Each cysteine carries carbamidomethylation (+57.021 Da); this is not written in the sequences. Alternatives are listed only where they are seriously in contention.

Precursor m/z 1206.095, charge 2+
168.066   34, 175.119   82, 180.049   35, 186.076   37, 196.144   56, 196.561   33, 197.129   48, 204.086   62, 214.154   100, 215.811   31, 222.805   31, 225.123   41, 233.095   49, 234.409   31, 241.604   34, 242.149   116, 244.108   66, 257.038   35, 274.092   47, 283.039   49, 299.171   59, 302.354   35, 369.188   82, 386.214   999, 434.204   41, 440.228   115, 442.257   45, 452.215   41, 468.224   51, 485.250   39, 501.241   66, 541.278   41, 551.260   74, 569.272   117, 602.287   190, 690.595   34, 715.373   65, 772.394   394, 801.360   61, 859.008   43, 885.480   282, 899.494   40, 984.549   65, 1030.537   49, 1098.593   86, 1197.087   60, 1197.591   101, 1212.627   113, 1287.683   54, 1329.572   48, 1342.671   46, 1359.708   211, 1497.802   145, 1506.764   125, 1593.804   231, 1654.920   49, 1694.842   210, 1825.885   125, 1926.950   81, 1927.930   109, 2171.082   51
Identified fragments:
| m/z | ion |
|---|---|
| 175.119 | y(1) +R |
| 386.214 | y(3) +PN |
| 501.241 | y(4) +D |
| 602.287 | y(5) +T |
| 715.373 | y(6) +I |
| 772.394 | y(7) +G |
| 885.480 | y(8) +I |
| 984.549 | y(9) +V |
| 1098.593 | y(10) +N |
| 1212.627 | y(11) +N |
| 1359.708 | y(12) +F |
| 1506.764 | y(13) +F |
| 1593.804 | y(14) +S |
| 1694.842 | y(15) +T |
| 1825.885 | y(16) +M |
| 1926.950 | y(17) +T |
| 242.149 | b(2) +QL |
| 299.171 | b(3) +G |
| 485.250 | b(4) +W |
| 369.188 | y(3)-NH3 |
| 541.278 | y(10)-NH3²⁺ |
| 1342.671 | y(12)-NH3 |
| 225.123 | b(2)-NH3 |
| 468.224 | b(4)-NH3 |
| 569.272 | b(5)-NH3 |
| 801.360 | b(7)-NH3 |
| 214.154 | a(2) |
| 1197.087 | parent-H2O²⁺ |
| 1197.591 | parent-NH3²⁺ |
| 233.095 | internal TM |
| 244.108 | internal GW |
Suggested sequence: QLGWTMTSFFNNVIGITDPNR (0.99)
Chemical formula: C108H163N29O32S | Theoretical neutral mass: 2410.1740 Da | Explained intensity: 74% | Protein's organism: Sparus aurata | Neutral mass: 2410.175 Da | Residues whose order the peaks leave open: Q1-L2, P19-N20

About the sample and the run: Derived from Sparus aurata. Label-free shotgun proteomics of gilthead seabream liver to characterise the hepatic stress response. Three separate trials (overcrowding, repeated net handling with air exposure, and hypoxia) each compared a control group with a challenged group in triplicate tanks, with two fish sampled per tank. Sample conditions: material: liver; trial: overcrowding; time: 54 days. Digestion was done with trypsin. MS instrument: Q Exactive.